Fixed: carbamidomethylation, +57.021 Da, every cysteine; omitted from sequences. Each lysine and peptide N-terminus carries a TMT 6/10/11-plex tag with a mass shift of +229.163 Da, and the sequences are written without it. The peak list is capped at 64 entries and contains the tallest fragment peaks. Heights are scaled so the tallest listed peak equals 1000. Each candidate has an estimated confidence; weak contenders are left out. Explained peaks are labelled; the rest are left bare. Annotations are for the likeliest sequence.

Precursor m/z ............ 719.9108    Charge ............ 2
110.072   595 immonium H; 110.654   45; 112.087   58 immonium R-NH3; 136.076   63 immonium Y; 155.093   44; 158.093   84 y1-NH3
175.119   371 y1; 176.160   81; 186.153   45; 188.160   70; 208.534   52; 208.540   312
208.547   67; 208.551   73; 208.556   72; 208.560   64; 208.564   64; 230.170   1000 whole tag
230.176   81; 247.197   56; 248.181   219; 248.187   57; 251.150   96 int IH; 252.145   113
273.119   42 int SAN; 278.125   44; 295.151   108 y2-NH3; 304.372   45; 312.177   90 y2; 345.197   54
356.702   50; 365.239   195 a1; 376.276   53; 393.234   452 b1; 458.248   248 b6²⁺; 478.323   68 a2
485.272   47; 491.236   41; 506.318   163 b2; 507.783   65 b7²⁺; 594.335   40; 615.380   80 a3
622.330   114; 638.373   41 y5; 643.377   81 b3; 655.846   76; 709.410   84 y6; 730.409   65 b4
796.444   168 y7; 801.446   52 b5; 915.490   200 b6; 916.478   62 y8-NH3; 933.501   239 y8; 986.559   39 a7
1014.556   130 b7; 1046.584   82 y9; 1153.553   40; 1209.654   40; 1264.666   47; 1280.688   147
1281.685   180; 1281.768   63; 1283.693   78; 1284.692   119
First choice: YIHSANVLHR
Assignment confidence: 0.99
Precursor error: +1.9 ppm
Share of listed intensity explained: 64%
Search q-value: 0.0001
Order not fixed by the main ion series: none

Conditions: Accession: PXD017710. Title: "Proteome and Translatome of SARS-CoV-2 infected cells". The analysed material came from Homo sapiens. Sample conditions: run type: fraction series; material: cells; fraction: 8. Protein digestion was performed with trypsin. Instrument: Q Exactive HF; fragmentation: HCD.